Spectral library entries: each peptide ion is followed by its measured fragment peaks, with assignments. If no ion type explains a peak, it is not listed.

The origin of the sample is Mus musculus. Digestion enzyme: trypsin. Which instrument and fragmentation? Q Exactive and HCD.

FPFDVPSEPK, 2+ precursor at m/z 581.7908
[
84.081 [18.99] <immonium K-NH3>
101.107 [6.11] <immonium K>
102.055 [9.81] <immonium E>
120.080 [89.99] <immonium F>
129.102 [22.75] <y1-H2O>
130.086 [5.17] <y1-NH3>
147.112 [25.95] <y1>
167.081 [8.81] <PS-H2O internal>
185.091 [5.11] <PS internal>
197.129 [4.83] <VP internal>
217.133 [87.84] <a2>
226.154 [17.94] <y2-H2O>
244.165 [100.00] <y2>
245.128 [32.64] <b2>
263.102 [6.20] <FD internal>
296.123 [23.23] <PSE-H2O internal>
314.132 [17.76] <PSE internal>
355.197 [8.31] <y3-H2O>
360.154 [49.85] <PFD internal>
413.202 [5.57] <VPSE internal>
459.222 [20.85] <PFDV internal>
507.222 [10.49] <b4>
508.256 [26.68] <y9++>
539.278 [6.58] <y5-H2O>
557.291 [77.05] <y5>
578.297 [7.27] <a5>
606.286 [4.55] <b5>
656.360 [33.37] <y6>
771.383 [38.16] <y7>
918.453 [53.22] <y8>
1015.508 [8.44] <y9>
]
Conf.: firm

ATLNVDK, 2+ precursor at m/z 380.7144
[
72.081 [50.86] <immonium V>
74.061 [19.46] <immonium T>
84.081 [57.22] <immonium K-NH3>
86.097 [100.00] <immonium L/I>
87.056 [8.53] <immonium N>
88.040 [5.89] <immonium D>
129.102 [47.44] <y1-H2O>
130.086 [24.10] <y1-NH3>
145.097 [50.24] <a2>
147.113 [42.95] <y1>
173.092 [28.11] <b2>
262.140 [31.52] <y2>
329.146 [6.14] <NVD internal>
329.182 [5.97] <TLN internal>
361.208 [16.58] <y3>
458.224 [13.24] <y4-NH3>
475.251 [37.26] <y4>
588.336 [25.31] <y5>
]
Conf.: firm

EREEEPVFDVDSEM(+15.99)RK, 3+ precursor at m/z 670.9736
[
169.133 [8.87] <PV-CO internal>
187.107 [7.62] <DV-CO internal>
197.128 [4.35] <PV internal>
215.102 [3.67] <DV internal>
227.102 [5.18] <EP internal>
235.107 [4.35] <FD-CO internal>
263.102 [15.69] <FD internal>
301.665 [3.34] <y5-CH4SO++>
333.665 [9.38] <y5++>
337.142 [4.03] <b5++>
376.663 [7.15] <b6-H2O++>
385.668 [21.20] <b6++>
386.250 [7.79] <y3-CH4SO>
391.178 [5.59] <y6++>
408.713 [4.54] <y7-CH4SO++>
435.202 [3.42] <b7++>
440.712 [8.70] <y7++>
450.248 [5.64] <y3>
459.223 [8.19] <PVFD internal>
498.226 [4.70] <y8++>
515.292 [3.68] <y4-CH4SO>
526.224 [4.82] <b4-H2O>
539.760 [3.89] <y9-CH4SO++>
544.235 [14.39] <b4>
571.759 [7.06] <y9++>
579.288 [3.39] <y4>
602.324 [19.41] <y5-CH4SO>
645.282 [8.90] <a5>
649.640 [4.20] <p-CH4SO+++>
655.266 [11.44] <b5-H2O>
666.322 [19.78] <y5>
673.277 [100.00] <b5>
717.350 [32.35] <y6-CH4SO>
763.337 [3.89] <y6-H2O>
770.329 [8.38] <b6>
781.348 [31.08] <y6>
816.419 [15.88] <y7-CH4SO>
841.403 [27.71] <a7>
851.387 [6.75] <b7-H2O>
869.397 [63.87] <b7>
880.417 [12.81] <y7>
931.446 [23.22] <y8-CH4SO>
988.472 [4.50] <a8>
995.444 [17.35] <y8>
1016.466 [6.25] <b8>
1078.513 [23.12] <y9-CH4SO>
1113.484 [3.63] <b9-H2O>
1131.493 [35.16] <b9>
1142.511 [14.64] <y9>
]
Conf.: firm

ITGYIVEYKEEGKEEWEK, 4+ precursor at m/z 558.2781
[
159.076 [15.04] <TG internal>
159.091 [14.04] <immonium W>
185.164 [32.49] <IV-CO internal>
187.143 [64.16] <a2>
193.096 [73.61] <GY-CO internal>
201.122 [21.92] <VE-CO internal>
213.159 [20.81] <IV internal>
215.138 [31.96] <b2>
221.091 [34.22] <GY internal>
229.117 [36.95] <VE internal>
258.144 [20.28] <y2-H2O>
276.153 [16.13] <y2>
292.164 [32.64] <YK internal>
304.128 [9.73] <TGY-H2O internal>
322.139 [55.22] <TGY internal>
334.175 [24.33] <GYI internal>
342.201 [14.05] <IVE internal>
407.227 [12.38] <a4>
435.223 [12.16] <b4>
462.234 [27.79] <y3>
550.252 [10.40] <EYKE internal>
573.260 [14.88] <y4-H2O>
591.271 [13.57] <y4>
646.310 [35.69] <y10++>
720.317 [23.08] <y5>
727.841 [56.60] <y11++>
783.357 [40.85] <y12-H2O++>
792.363 [58.36] <y12++>
832.891 [11.88] <y13-H2O++>
841.896 [100.00] <y13++>
898.440 [38.83] <y14++>
905.433 [38.62] <y7>
979.970 [9.93] <y15++>
1016.462 [12.71] <y8-H2O>
1034.475 [31.00] <y8>
1145.505 [16.13] <y9-H2O>
1163.520 [57.57] <y9>
1291.615 [26.41] <y10>
1454.676 [16.50] <y11>
]
Conf.: firm